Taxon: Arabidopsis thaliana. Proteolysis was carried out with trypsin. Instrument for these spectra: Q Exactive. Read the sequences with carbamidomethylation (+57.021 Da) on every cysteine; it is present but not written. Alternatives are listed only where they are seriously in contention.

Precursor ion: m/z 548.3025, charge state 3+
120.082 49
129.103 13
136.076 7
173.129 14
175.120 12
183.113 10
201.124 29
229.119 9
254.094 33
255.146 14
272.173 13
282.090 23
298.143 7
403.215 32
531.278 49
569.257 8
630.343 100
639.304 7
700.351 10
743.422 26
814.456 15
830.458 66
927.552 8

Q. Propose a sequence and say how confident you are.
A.
* LDGVDSLLSIVQMPR: 99%

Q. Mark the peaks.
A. 175.120: y1; 272.173: y2; 403.215: y3; 531.278: y4; 630.343: y5; 743.422: y6; 830.458: y7; 229.119: b2; 700.351: b7; 255.146: y2-NH3; 569.257: b6-H2O; 201.124: a2

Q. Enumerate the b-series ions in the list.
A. b2 and b7.

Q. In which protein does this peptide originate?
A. phosphoribosylaminoimidazole carboxylase (At2g37690, O80937), residues 568 to 582; it is shared, with other genes numbering 7.